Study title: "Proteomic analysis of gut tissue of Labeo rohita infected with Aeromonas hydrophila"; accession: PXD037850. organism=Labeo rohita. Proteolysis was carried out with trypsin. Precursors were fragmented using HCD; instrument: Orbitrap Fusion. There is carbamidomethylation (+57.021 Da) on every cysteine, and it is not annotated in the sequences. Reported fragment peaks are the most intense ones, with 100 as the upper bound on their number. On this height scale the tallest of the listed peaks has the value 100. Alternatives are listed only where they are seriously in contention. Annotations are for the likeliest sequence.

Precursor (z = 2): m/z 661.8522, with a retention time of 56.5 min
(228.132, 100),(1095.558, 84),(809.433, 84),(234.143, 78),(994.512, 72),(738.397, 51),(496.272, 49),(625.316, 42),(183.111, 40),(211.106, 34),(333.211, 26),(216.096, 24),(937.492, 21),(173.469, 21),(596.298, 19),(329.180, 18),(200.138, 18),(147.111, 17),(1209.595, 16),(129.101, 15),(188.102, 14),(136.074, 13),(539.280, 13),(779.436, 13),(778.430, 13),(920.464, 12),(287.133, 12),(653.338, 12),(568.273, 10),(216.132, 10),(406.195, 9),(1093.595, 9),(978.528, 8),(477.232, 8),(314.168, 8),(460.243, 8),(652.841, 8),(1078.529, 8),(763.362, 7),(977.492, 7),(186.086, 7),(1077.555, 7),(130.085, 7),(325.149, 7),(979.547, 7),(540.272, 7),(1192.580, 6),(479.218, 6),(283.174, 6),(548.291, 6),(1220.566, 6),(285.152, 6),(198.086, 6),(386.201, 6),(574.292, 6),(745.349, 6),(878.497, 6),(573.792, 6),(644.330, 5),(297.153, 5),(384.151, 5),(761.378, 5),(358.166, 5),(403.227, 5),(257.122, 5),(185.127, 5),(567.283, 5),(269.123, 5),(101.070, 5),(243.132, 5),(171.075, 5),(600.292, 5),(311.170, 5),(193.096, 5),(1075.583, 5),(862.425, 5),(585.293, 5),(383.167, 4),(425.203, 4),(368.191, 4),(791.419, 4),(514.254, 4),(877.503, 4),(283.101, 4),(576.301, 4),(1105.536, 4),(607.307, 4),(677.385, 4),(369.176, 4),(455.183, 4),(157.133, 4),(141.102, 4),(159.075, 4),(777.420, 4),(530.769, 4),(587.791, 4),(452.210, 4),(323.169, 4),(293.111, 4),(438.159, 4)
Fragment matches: 147.111 [y1], 234.143 [y2], 333.211 [y3], 496.272 [y4], 625.316 [y5], 738.397 [y6], 809.433 [y7], 937.492 [y8], 994.512 [y9], 1095.558 [y10], 1209.595 [y11], 228.132 [b2], 329.180 [b3], 386.201 [b4], 514.254 [b5], 585.293 [b6], 129.101 [y1-H2O], 130.085 [y1-NH3], 216.132 [y2-H2O], 607.307 [y5-H2O], 791.419 [y7-H2O], 920.464 [y8-NH3], 460.243 [y8-H2O++], 977.492 [y9-NH3], 1077.555 [y10-H2O], 1078.529 [y10-NH3], 539.280 [y10-H2O++], 1192.580 [y11-NH3], 596.298 [y11-H2O++], 211.106 [b2-NH3], 311.170 [b3-H2O], 368.191 [b4-H2O], 369.176 [b4-NH3], 567.283 [b6-H2O], 568.273 [b6-NH3], 200.138 [a2], 652.841 [prec-H2O++], 653.338 [prec-NH3++], 157.133 [AL-CO internal], 159.075 [TG internal], 185.127 [AL internal], 186.086 [GQ internal], 188.102 [NT-CO internal], 198.086 [NT-H2O internal], 216.096 [NT internal], 243.132 [LE internal], 257.122 [GQA internal], 269.123 [TGQ-H2O internal], 287.133 [TGQ internal], 293.111 [EY internal], 314.168 [ALE internal], 358.166 [TGQA internal], 406.195 [LEY internal], 477.232 [ALEY internal], 101.070 [Imm-Q], 136.074 [Imm-Y]
Candidate: LNTGQALEYVSK, secure, 99%
Precursor mass error: +1.6 ppm
Intensity explained: 78%
Cleavages seen: 11 of 11
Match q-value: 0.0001
Residues whose order the peaks leave open: none